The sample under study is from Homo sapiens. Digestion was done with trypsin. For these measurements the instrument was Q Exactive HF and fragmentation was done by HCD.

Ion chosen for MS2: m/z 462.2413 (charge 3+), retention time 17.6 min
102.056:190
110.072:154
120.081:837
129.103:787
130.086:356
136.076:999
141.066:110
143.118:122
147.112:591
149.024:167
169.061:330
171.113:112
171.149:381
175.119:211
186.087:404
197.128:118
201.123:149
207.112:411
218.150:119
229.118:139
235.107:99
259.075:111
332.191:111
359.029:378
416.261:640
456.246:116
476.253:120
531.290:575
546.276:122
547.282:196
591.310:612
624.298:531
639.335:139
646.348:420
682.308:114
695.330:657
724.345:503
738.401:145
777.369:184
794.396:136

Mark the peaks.
147.112 y1 +K | 218.150 y2 +A | 332.191 y3 +N | 624.298 y5 +YE | 695.330 y6 +A | 794.396 y7 +V | 547.282 y10²⁺ +EAV | 591.310 b5 | 129.103 y1-H2O | 130.086 y1-NH3 | 201.123 y2-NH3 | 777.369 y7-NH3 | 456.246 precursor-H2O³⁺ | 102.056 immonium E | 136.076 immonium Y

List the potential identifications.
1) YKEAVVAYENAK - 99%